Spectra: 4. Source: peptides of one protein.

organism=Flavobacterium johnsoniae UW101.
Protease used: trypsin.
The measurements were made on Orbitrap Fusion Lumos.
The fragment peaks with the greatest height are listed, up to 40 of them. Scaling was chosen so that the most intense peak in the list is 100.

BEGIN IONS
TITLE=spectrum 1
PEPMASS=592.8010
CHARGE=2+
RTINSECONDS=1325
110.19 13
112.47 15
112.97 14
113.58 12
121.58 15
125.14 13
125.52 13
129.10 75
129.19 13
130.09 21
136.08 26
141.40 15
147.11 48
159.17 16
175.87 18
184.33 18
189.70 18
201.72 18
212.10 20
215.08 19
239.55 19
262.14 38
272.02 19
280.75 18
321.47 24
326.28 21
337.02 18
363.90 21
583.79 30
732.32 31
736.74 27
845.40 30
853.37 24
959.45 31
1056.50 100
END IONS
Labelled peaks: 147.11 [y1]; 262.14 [y2]; 732.32 [y6]; 845.40 [y7]; 959.45 [y8]; 1056.50 [y9]; 129.10 [y1-H2O]; 130.09 [y1-NH3]; 583.79 [precursor-H2O²⁺]; 212.10 [int PN]; 136.08 [Y immonium]
Best hit: KPNLSGYYDK (prob. 0.99)

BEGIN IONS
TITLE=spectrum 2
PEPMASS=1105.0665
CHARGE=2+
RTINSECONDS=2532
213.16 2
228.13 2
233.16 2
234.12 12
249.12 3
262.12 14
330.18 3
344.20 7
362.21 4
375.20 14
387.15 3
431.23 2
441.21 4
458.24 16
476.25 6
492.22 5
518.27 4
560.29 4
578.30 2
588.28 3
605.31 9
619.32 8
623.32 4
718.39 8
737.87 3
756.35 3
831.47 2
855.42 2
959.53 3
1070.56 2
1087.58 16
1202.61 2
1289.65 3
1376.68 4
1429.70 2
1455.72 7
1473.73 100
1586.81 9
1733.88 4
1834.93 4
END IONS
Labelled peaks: 431.23 [y3]; 518.27 [y4]; 619.32 [y5]; 718.39 [y6]; 831.47 [y7]; 959.53 [y8]; 1087.58 [y9]; 1202.61 [y10]; 1289.65 [y11]; 1376.68 [y12]; 1473.73 [y13]; 1586.81 [y14]; 1733.88 [y15]; 1834.93 [y16]; 262.12 [b2]; 375.20 [b3]; 476.25 [b4]; 623.32 [b5]; 1070.56 [y9-NH3]; 1455.72 [y13-H2O]; 458.24 [b4-H2O]; 605.31 [b5-H2O]; 234.12 [a2]; 213.16 [int IV]; 249.12 [int TF]; 344.20 [int FLT-H2O]; 362.21 [int FLT]; 387.15 [int PSSD]
Best hit: NFLTFIPSSDQQIVTSQQR (prob. 0.99)

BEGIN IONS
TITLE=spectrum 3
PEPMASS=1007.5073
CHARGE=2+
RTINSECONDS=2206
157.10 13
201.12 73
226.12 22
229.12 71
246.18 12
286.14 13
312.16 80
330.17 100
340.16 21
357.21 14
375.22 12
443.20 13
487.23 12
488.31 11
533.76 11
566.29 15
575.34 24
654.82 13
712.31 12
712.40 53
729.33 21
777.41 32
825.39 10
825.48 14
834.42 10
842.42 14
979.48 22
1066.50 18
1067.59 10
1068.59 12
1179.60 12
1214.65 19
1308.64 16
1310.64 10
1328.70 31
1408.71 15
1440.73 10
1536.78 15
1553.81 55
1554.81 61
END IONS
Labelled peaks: 246.18 [y2]; 375.22 [y3]; 488.31 [y4]; 575.34 [y5]; 712.40 [y6]; 825.48 [y7]; 1067.59 [y9]; 1214.65 [y10]; 1328.70 [y11]; 1553.81 [y13]; 777.41 [y13²⁺]; 229.12 [b2]; 330.17 [b3]; 357.21 [y3-H2O]; 1536.78 [y13-NH3]; 834.42 [y14-NH3²⁺]; 312.16 [b3-H2O]; 443.20 [b4-H2O]; 201.12 [a2]; 226.12 [int PQ]; 340.16 [int PQN]; 487.23 [int PQNF]; 729.33 [int PQNFNQ]; 1068.59 [y9 iso1]; 1554.81 [y13 iso1]
Best hit: DITMPQNFNQIHSIEVK (prob. 0.99)

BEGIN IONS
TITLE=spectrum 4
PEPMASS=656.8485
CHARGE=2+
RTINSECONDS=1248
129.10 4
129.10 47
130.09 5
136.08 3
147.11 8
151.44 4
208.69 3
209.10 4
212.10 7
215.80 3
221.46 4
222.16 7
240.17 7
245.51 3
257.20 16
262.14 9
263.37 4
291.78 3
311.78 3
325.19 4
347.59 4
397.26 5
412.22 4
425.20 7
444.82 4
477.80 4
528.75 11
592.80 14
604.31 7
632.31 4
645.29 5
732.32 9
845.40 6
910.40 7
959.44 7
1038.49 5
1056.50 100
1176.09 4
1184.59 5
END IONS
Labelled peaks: 147.11 [y1]; 262.14 [y2]; 425.20 [y3]; 645.29 [y5]; 732.32 [y6]; 845.40 [y7]; 959.44 [y8]; 1056.50 [y9]; 528.75 [y9²⁺]; 1184.59 [y10]; 592.80 [y10²⁺]; 257.20 [b2]; 129.10 [y1-H2O]; 130.09 [y1-NH3]; 1038.49 [y9-H2O]; 240.17 [b2-NH3]; 212.10 [int PN]; 325.19 [int PNL]; 412.22 [int PNLS]; 632.31 [int PNLSGY]; 136.08 [Y immonium]
Best hit: KKPNLSGYYDK (prob. 0.99)

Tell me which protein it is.
Uncharacterized protein (Fjoh_2067, A5FI73).

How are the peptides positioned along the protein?
KKPNLSGYYDK (56-66), KPNLSGYYDK (57-66), NFLTFIPSSDQQIVTSQQR (468-486), DITMPQNFNQIHSIEVK (1094-1110).

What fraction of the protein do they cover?
4% of the protein: 47 of 1166 residues.